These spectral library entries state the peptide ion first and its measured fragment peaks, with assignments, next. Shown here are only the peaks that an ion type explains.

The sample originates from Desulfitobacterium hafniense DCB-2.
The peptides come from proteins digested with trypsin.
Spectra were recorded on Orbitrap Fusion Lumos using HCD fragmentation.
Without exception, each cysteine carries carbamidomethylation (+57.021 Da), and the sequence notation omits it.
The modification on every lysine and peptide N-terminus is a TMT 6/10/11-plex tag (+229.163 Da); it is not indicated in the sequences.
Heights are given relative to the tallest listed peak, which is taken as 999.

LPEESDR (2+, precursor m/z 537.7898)
102.056 [63] "imm E", 158.094 [135] "y1-NH3", 175.120 [775] "y1",
199.109 [70] "int PE-CO", 227.104 [128] "int PE", 230.172 [999] "cleaved tag",
273.122 [74] "y2-NH3", 315.262 [352] "a1", 343.257 [481] "b1",
356.148 [97] "int PEE", 377.181 [179] "y3", 506.224 [147] "y4",
558.208 [97] "int PEESD", 569.354 [178] "b3", 670.400 [55] "a4",
698.396 [141] "b4", 715.293 [85] "y6-NH3", 732.320 [663] "y6",
900.454 [167] "b6"
Chance of being right: 98%

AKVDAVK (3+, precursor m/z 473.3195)
230.172 [986] "cleaved tag", 273.214 [97] "a1", 301.209 [141] "b1",
329.739 [107] "b2 2+", 376.279 [512] "y1", 436.787 [999] "b4 2+",
475.348 [186] "y2", 521.841 [94] "b6 2+", 546.386 [677] "y3",
559.375 [96] "y6 2+", 643.403 [78] "y4-H2O", 661.413 [199] "y4",
760.482 [180] "y5", 872.567 [150] "b4", 943.604 [97] "b5"
Chance of being right: 99%

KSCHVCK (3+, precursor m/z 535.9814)
110.072 [204] "imm H", 230.171 [999] "cleaved tag", 376.278 [331] "y1",
417.752 [247] "b3 2+", 486.282 [594] "b4 2+", 635.379 [511] "y3",
772.438 [169] "y4", 806.500 [115] "a3", 971.554 [139] "b4",
1019.503 [148] "y6"
Chance of being right: 98%

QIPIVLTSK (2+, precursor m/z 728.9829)
183.150 [110] "int IP-CO", 211.145 [154] "int IP", 230.172 [445] "cleaved tag",
310.214 [132] "int PIV", 324.230 [21] "int IPI", 330.236 [333] "a1",
358.231 [999] "b1", 376.278 [105] "y1", 423.299 [47] "int IPIV",
443.321 [176] "a2", 463.311 [146] "y2", 471.316 [382] "b2",
564.359 [200] "y3", 568.370 [35] "b3", 653.459 [42] "a4",
677.444 [196] "y4", 681.454 [101] "b4", 752.528 [23] "a5",
776.513 [145] "y5", 780.523 [73] "b5", 889.597 [46] "y6",
893.608 [36] "b6", 968.641 [35] "y7-H2O", 986.651 [454] "y7",
994.656 [14] "b7", 1099.735 [56] "y8"
Chance of being right: 99%

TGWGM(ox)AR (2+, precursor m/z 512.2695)
158.094 [77] "y1-NH3", 159.093 [23] "imm W", 175.120 [149] "y1",
229.131 [50] "y2-NH3", 230.172 [126] "cleaved tag", 246.158 [68] "y2",
303.225 [39] "a1", 331.220 [42] "b1", 386.217 [24] "y4-CH4SO",
388.243 [52] "b2", 480.270 [999] "precursor-CH4SO 2+", 546.328 [179] "a3",
574.323 [67] "b3", 629.319 [82] "y6-CH4SO", 631.345 [220] "b4",
714.382 [115] "b5-CH4SO", 785.419 [33] "b6-CH4SO"
Chance of being right: 99%

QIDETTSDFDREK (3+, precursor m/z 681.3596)
120.082 [168] "imm F", 230.173 [999] "cleaved tag", 245.080 [64] "int DE",
322.705 [75] "y3-NH3 2+", 330.238 [270] "a1", 331.218 [598] "y3 2+",
358.234 [618] "b1", 376.281 [310] "y1", 443.324 [72] "a2",
462.268 [666] "y5 2+", 471.320 [184] "b2", 505.326 [234] "y2",
586.348 [430] "b3", 644.402 [100] "y3-NH3", 661.429 [77] "y3",
664.347 [56] "y9 2+", 675.692 [60] "precursor-NH3 3+", 715.392 [180] "b4",
728.869 [100] "y10 2+", 729.371 [105] "y10 2+ iso1", 759.430 [90] "y4-NH3",
816.441 [76] "b5", 842.920 [82] "y12 2+", 843.422 [106] "y12 2+ iso1",
1119.551 [140] "b8"
Chance of being right: 99%